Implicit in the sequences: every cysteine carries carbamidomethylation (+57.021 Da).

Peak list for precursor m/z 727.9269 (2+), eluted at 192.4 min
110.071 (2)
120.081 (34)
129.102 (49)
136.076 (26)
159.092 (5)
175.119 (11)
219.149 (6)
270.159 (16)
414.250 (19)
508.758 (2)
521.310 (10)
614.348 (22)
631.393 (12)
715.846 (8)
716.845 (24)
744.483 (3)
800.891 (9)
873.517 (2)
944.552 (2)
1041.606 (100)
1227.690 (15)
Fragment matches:
175.119: y1
631.393: y5
744.483: y6
873.517: y7
944.552: y8
1041.606: y9
521.310: y9^2
1227.690: y10
614.348: y10^2
414.250: b3
120.081: imm F
159.092: imm W
Match: KVWPAELPLFVR - secure, 99%
Theoretical neutral mass: 1453.8446 Da
Backbone bonds with an ion: 7 of 11
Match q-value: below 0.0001
Neutral mass: 1453.839 Da

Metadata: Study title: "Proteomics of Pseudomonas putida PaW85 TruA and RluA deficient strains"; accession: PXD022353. Sample origin: Pseudomonas putida KT2440. The digestion used trypsin. The spectra were recorded on LTQ Orbitrap XL.